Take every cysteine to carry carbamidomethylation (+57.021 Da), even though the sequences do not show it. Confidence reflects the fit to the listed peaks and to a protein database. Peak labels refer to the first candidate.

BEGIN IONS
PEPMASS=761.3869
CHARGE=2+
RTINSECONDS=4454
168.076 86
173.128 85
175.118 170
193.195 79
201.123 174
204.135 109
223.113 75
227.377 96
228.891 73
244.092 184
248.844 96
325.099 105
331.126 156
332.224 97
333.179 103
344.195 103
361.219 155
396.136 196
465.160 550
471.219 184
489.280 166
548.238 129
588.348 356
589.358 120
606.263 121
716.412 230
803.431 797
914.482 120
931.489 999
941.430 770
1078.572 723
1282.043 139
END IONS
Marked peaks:
a2	173.128
y1	175.118
b2	201.123
internal DQ	244.092
internal SDQ	331.126
y3-NH3	344.195
y3	361.219
y4	489.280
y5	588.348
y6	716.412
y7	803.431
y8-NH3	914.482
y8	931.489
y9	1078.572
Putative peptide: ISDQFQSQVQSVR, firm, 99%
Mods: none
Elemental formula: C64H104N20O23
Explained intensity: 59%
Backbone bonds with an ion: 9 of 12
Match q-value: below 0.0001
Observed mass: 1520.759 Da

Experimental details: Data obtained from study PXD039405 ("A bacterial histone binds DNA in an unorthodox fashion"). The sample: organism: Bdellovibrio bacteriovorus; material: cells; extract: whole cell extract; method: Q Exactive, HCD, 120 min gradient. Digestion enzyme: trypsin. The spectra were recorded with HCD fragmentation.